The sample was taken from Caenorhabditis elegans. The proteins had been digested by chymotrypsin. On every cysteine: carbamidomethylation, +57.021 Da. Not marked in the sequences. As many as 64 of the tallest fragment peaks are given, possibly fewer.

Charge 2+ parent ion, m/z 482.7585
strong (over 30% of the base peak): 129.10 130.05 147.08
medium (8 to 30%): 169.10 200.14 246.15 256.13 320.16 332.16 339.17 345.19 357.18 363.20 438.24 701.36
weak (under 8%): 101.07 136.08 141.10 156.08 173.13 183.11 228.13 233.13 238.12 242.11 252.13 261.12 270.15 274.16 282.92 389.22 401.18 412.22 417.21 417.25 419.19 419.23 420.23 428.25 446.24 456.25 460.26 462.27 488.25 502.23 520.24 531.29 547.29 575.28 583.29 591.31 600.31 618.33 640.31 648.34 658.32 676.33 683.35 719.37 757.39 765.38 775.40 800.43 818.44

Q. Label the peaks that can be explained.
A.
101.07 immonium Q
130.05 y1-NH3
136.08 immonium Y
141.10 int(PA-CO)
147.08 y1
169.10 int(PA)
183.11 b2-NH3
200.14 b2
228.13 y2-H2O
233.13 int(YP-CO)
238.12 int(PAS-H2O)
246.15 y2
256.13 int(PAS)
261.12 int(YP)
332.16 int(YPA)
345.19 b3-H2O
357.18 int(PAST)
363.20 b3
389.22 int(KYP)
419.19 int(YPAS)
438.24 y8-H2O(2+)
456.25 int(PASTV)
460.26 b4
531.29 b5
600.31 b6-H2O
618.33 b6
701.36 b7-H2O
719.37 b7
765.38 y7
800.43 b8-H2O
818.44 b8

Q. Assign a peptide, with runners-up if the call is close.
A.
1. AKYPASTVQ 99%

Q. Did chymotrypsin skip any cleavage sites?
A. Zero.

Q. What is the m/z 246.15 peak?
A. m/z 246.15: y2, the last 2 residues (VQ), charge 1+.